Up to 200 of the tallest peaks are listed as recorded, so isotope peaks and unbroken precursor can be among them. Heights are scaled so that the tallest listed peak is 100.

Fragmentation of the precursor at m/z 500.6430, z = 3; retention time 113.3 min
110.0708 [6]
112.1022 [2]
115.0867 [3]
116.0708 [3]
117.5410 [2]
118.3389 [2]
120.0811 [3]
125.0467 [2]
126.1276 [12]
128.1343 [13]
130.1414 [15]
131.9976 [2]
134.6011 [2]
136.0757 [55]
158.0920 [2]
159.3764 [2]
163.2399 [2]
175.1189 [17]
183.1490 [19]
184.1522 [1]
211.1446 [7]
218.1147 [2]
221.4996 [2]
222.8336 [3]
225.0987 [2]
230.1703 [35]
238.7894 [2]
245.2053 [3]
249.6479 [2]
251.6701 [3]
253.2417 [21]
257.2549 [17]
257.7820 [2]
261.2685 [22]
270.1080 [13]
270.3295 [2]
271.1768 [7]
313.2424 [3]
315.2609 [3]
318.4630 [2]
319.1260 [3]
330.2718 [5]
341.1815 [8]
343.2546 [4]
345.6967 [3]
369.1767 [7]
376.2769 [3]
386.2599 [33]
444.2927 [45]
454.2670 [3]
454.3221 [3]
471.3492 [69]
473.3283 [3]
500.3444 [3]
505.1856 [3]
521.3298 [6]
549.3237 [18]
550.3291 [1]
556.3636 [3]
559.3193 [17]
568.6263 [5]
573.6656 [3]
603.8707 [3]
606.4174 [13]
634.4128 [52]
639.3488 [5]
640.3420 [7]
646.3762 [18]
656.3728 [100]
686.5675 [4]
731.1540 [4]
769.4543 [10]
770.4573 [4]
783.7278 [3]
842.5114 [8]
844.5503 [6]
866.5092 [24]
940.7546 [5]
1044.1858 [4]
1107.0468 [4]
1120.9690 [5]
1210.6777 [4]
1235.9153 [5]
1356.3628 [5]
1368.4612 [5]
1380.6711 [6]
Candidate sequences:
  LK(+229.16)YPLPDGVLR | 0.99
Chemical formula: C68[13C]4H119N16[15N]O17 | Intensity explained: 64% | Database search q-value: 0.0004 | Neutral mass: 1498.907 Da | Order taken from the database: L1-K2, G8-L10
Fragment assignments:
175.1189,y1
444.2927,y4
559.3193,y5
656.3728,y6
769.4543,y7
866.5092,y8
471.3492,b2
634.4128,b3
844.5503,b5
158.0920,y1-NH3
271.1768,y2-NH3
639.3488,y6-NH3
454.3221,b2-NH3
606.4174,a3
183.1490,internal PL-CO
211.1446,internal PL
270.1080,internal PDG
369.1767,internal PDGV
521.3298,internal K(+229.16)Y
136.0757,imm(Y)
230.1703,intact tag
126.1276,reporter
128.1343,reporter
130.1414,reporter
184.1522,internal PL-CO+i
770.4573,y7+i

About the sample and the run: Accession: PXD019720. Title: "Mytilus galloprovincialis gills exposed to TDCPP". This one is from Mytilus galloprovincialis. The sample: run type: fraction series; material: gills; mixed conditions: control, solvent control (acetone) and TDCPP 10 µg/L at 7 and 28 days; extract: high pH reversed-phase peptide fraction; fraction: fraction 6. The digesting enzyme was trypsin. What were the spectra measured on? LTQ Orbitrap Elite.